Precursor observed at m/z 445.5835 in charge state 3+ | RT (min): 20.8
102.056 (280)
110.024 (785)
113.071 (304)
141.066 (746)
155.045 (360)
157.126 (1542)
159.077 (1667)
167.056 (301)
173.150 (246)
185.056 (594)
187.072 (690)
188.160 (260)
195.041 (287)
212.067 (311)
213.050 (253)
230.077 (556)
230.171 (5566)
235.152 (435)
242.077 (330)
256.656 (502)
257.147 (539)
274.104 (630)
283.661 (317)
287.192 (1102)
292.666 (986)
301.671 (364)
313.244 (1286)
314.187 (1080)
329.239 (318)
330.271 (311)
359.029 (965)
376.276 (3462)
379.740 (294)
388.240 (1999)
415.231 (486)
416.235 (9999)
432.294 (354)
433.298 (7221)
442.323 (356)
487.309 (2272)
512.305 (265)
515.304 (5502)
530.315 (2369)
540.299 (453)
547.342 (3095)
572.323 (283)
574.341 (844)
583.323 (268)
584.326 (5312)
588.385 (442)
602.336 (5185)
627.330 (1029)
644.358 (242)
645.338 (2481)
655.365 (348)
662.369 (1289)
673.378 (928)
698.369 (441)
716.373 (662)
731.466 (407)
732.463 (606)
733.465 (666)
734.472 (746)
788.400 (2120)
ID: [+229.1629]-GEVSADNGK[+229.1629] - 99%
PTMs: a TMT 6/10/11-plex tag on the N-terminus and a TMT 6/10/11-plex tag on K9; Mass error: +3.2 ppm; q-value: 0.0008; Observed mass: 1333.729 Da; Order taken from the database: none
Peak assignments: b(2) (416.24), y(2) (433.30), intact tag (230.17), b(3) (515.30), b(4)-H2O (584.33), b(4) (602.34), y(1) (376.28), y(3) (547.34), y(4)-NH3 (645.34), y(3)-NH3 (530.32), a(3) (487.31), b(6) (788.40), a(2) (388.24), int SA (159.08), y(4) (662.37), b(1) (287.19), b(5) (673.38), a(4) (574.34), int SA-H2O (141.07), int AD (187.07), y(5)-NH3 (716.37), int SAD (274.10), int DN (230.08), b(5)-H2O (655.37), Imm-E (102.06), y(4)-H2O (644.36)

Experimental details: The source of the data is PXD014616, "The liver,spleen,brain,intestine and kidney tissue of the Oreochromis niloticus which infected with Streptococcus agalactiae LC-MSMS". Sample from Oreochromis niloticus niloticus. Recorded for this sample: fraction: 5. Enzyme: trypsin. Spectra were recorded on Q Exactive using HCD fragmentation.